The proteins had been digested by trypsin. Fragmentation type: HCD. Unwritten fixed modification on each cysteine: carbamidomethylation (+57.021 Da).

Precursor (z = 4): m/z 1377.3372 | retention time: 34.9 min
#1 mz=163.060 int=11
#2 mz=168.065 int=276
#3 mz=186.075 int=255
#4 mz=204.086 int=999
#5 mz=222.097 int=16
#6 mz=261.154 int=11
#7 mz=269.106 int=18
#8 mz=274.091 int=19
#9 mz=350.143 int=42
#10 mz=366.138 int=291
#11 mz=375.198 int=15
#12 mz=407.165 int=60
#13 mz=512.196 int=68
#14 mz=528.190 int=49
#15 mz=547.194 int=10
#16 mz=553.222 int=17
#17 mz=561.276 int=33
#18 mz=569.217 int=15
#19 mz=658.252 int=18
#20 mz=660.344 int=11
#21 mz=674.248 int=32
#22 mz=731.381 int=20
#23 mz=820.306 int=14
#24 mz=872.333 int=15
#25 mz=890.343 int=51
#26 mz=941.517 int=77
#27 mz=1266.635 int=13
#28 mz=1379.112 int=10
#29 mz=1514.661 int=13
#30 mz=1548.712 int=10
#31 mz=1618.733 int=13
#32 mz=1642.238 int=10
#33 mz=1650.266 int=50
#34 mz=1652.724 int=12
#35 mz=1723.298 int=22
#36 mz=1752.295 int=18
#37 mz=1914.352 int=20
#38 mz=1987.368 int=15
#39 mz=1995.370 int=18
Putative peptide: MHYDQSQPPYYNVTAM(ox)NVPIAVWNGGK plus an N-glycan near 2409 Da; its composition is open, taking the precursor as the M+1 isotope peak [highly likely, 90%]
Fragment matches:
204.086 oxonium HexNAc
366.138 oxonium HexHexNAc
168.065 oxonium HexNAc-2H2O
186.075 oxonium HexNAc-H2O
941.517 y9
512.196 oxonium HexHexNAcFuc
890.343 b7
1650.266 Y1++
528.190 oxonium Hex2HexNAc
561.276 y5
1723.298 Y1+Fuc++
731.381 y7
274.091 oxonium NeuAc-H2O
269.106 b2
872.333 b7-H2O
375.198 y4
660.344 y6
261.154 y3
547.194 b4
1548.712 Y0++